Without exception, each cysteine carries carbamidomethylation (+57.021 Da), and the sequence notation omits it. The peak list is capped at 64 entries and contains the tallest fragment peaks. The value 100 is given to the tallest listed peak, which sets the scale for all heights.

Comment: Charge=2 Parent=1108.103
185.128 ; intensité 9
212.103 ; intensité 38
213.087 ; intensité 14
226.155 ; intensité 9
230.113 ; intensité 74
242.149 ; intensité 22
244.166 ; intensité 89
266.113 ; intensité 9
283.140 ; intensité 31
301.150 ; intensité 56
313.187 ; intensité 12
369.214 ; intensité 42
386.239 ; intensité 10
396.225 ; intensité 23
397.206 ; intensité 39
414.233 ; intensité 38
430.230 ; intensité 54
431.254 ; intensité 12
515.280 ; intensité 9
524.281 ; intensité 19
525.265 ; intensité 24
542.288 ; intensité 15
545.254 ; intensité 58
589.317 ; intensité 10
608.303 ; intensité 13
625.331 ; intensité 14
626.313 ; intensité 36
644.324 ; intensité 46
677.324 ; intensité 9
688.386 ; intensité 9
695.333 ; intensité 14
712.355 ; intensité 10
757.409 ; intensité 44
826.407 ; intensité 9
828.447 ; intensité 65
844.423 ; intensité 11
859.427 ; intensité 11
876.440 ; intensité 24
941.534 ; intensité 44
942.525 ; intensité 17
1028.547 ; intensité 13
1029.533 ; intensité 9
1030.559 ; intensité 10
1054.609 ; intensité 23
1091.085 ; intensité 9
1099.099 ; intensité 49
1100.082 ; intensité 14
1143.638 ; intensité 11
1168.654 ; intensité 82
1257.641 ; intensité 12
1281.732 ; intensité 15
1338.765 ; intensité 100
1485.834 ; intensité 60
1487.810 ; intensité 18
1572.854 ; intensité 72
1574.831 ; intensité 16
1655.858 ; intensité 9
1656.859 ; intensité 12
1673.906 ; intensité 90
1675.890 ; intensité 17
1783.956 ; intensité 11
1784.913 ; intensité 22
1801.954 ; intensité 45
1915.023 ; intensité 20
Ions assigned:
185.128	int(AL)
212.103	b2-H2O
213.087	b2-NH3
226.155	y2-H2O
230.113	b2
242.149	int(LQ)
244.166	y2
283.140	b3-H2O
301.150	b3
313.187	int(ALQ)
386.239	a4
396.225	b4-H2O
397.206	b4-NH3
414.233	b4
430.230	y4
524.281	b5-H2O
525.265	b5-NH3
542.288	b5
545.254	y5
625.331	b6-H2O
626.313	b6-NH3
644.324	y6
712.355	b7-H2O
757.409	y7
828.447	y8
859.427	b8-H2O
941.534	y9
1029.533	b10-H2O
1054.609	y10
1099.099	precursor-H2O++
1168.654	y11
1257.641	b12-NH3
1281.732	y12
1338.765	y13
1485.834	y14
1572.854	y15
1656.859	y16-NH3
1673.906	y16
1783.956	y17-H2O
1784.913	y17-NH3
1801.954	y17
1915.023	y18
Best hit: QTALQTSFGINLLALVDGEPK
How sure: 99%
Mods: none
Monoisotopic mass: 2214.1896 Da
Backbone bonds with an ion: 17 of 20
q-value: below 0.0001
Observed mass: 2214.191 Da
Order taken from the database: Q1-T2, G18-E19, P20-K21

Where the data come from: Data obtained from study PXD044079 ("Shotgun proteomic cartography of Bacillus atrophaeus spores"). Organism(s): Bacillus atrophaeus ATCC 9372. Recorded for this sample: strain: ATCC 9372; material: spores; extract: SDS-PAGE single band, trypsin digest. Digested with trypsin. Source instrument: Q Exactive HF.